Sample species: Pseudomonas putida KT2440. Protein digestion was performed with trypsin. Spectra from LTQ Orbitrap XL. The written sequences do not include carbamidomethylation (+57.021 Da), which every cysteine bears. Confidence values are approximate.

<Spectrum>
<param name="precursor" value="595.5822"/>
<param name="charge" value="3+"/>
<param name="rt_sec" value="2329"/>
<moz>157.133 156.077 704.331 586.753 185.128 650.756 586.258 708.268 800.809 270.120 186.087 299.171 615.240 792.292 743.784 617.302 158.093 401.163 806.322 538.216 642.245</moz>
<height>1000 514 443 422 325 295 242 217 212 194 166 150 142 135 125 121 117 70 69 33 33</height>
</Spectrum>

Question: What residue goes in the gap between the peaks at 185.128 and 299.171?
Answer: They sit 114.043 apart, and that matches asparagine (N) (residue mass 114.043).

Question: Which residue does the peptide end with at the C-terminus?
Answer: Histidine, symbol H.

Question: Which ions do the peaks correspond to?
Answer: y1 +H (156.077); y2 +N (270.120); y3 +M (401.163); y4 +H (538.216); y6 +HM (806.322); y11++ (615.240); y12++ +A (650.756); y13++ +D (708.268); y14++ +A (743.784); y15++ +N (800.809); b2 +AL (185.128); b3 +N (299.171); y12-NH3++ (642.245); y15-NH3++ (792.292); a2 (157.133); int. NA-CO (158.093); int. NA (186.087)

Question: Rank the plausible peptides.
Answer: ALNADAGGGHDHMHMNH, 0.99

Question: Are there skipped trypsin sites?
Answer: None were missed.

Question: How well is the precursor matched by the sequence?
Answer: The mass error is -1.1 ppm, as the calculated m/z is 595.5828.